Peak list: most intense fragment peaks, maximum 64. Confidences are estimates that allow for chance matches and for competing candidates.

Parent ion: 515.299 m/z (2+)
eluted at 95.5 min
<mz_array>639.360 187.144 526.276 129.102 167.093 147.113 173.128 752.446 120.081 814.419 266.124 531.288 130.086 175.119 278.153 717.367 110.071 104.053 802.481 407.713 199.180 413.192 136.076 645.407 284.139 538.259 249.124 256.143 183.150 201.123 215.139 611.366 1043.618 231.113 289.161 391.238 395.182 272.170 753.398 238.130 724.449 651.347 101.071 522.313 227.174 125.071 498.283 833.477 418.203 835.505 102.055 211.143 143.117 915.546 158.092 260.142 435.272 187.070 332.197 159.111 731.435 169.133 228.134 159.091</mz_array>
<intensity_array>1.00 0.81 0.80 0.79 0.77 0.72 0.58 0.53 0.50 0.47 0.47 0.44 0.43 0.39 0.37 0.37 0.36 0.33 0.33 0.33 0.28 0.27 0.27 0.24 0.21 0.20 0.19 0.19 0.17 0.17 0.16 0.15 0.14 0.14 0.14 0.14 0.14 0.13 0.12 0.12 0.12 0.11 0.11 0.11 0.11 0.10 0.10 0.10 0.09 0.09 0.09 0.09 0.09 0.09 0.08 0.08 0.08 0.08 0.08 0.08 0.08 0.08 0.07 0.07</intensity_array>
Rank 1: H(+57.02)AFLILMK (confidence 80%) or (+57.02)-HAFLILMK (confidence 10%)
The peaks do not settle the modification site.
From protein: Cytochrome P450 2F2 (Cyp2f2, P33267); Protein positions: 309-316; Measured neutral mass: 1028.583 Da
Peaks accounted for (best match):
ion	m/z
imm(M)	104.053
imm(H)	110.071
imm(F)	120.081
y1-H2O	129.102
y1-NH3	130.086
y1	147.113
a1	167.093
internal LI-CO	199.180
internal LI	227.174
a2	238.130
y2-H2O	260.142
b2	266.124
y2	278.153
internal AFL	332.197
y3	391.238
b3-H2O	395.182
b3	413.192
a4	498.283
b4	526.276
a5	611.366
b5	639.360
a6	724.449
b6	752.446
y7	835.505

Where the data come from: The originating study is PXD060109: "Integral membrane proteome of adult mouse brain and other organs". Species of origin: Mus musculus. The sample: genotype: wild type; material: lung; extract: integral membrane fraction (carbonate-extracted); time: adult. The peptides come from proteins digested with trypsin.